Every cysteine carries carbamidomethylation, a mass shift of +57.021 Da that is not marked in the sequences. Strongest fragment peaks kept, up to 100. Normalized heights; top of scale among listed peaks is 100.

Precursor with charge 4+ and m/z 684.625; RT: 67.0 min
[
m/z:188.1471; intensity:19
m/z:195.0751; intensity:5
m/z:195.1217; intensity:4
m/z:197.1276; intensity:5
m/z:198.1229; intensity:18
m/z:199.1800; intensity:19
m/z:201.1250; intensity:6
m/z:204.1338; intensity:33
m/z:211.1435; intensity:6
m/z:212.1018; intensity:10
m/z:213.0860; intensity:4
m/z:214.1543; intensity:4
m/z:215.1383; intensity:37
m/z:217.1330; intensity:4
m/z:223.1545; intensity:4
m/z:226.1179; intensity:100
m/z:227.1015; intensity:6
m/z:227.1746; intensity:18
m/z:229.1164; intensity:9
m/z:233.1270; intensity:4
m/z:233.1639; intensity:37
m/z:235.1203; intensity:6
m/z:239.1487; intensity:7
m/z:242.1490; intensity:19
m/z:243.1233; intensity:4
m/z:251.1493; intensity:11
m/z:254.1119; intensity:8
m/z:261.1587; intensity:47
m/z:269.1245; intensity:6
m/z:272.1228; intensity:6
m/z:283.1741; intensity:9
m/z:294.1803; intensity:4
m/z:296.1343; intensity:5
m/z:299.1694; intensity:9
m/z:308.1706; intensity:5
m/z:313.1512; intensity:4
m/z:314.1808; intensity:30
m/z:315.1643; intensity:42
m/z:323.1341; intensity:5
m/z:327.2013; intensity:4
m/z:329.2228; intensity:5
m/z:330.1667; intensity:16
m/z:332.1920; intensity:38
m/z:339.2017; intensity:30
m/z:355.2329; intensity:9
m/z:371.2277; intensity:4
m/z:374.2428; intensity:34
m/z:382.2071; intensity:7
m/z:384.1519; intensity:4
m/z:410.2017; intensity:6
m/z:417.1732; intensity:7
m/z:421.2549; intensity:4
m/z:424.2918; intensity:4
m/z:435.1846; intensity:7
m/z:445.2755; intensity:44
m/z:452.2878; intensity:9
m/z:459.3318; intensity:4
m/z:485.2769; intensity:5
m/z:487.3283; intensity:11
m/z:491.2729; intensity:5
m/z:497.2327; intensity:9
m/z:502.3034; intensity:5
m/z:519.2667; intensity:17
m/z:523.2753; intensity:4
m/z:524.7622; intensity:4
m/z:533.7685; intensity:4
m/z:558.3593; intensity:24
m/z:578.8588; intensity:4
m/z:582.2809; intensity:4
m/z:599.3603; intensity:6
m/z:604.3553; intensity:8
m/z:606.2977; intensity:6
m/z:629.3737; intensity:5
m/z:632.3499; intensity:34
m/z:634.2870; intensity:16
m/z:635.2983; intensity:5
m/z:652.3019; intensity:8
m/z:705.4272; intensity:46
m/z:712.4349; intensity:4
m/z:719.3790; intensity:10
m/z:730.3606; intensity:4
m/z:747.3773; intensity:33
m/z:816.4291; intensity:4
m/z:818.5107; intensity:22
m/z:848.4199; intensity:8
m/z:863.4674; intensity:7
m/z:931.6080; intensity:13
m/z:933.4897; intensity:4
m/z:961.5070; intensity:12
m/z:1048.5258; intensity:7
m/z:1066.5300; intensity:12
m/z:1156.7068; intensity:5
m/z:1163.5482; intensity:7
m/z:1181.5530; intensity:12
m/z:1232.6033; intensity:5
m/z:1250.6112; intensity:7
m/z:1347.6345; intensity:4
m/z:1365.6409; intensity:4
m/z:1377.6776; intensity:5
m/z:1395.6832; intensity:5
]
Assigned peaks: {"204.13": "y2", "332.19": "y3", "445.28": "y4", "558.36": "y5", "705.43": "y6", "818.51": "y7", "1156.71": "y10", "578.86": "y10²⁺", "215.14": "b2", "330.17": "b3", "848.42": "b8", "961.51": "b9", "1395.68": "b13", "314.18": "y3-H2O", "315.16": "y3-NH3", "197.13": "b2-H2O", "1377.68": "b13-H2O", "254.11": "SPS-H2O internal", "269.12": "PNG internal", "272.12": "SPS internal", "299.17": "IQG internal", "308.17": "GLH internal", "313.15": "SPQ internal", "339.20": "PQL internal", "355.23": "QLI internal", "374.24": "LIF internal", "382.21": "PNGL internal", "384.15": "DPNG internal", "410.20": "PSPQ internal", "421.25": "GLHL internal", "435.18": "PSYS internal", "452.29": "PQLI internal", "487.33": "LIFI internal", "502.30": "QLIF internal", "519.27": "PNGLH internal", "632.35": "PNGLHL internal", "712.43": "PQLIFI internal"}
Candidate: TIDPNGLHLPSYSPSPQLIFIIQGK
Match probability: 99%
Modified residues: none
Backbone bonds with an ion: 12 of 24
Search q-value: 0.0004
Precursor neutral mass: 2734.471 Da
Stretches of unproven order: T1-I2, P4-H8, P10-S13, P14-S15, P16-L18, G24-K25

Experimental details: The digesting enzyme was trypsin. How were the ions fragmented? By HCD.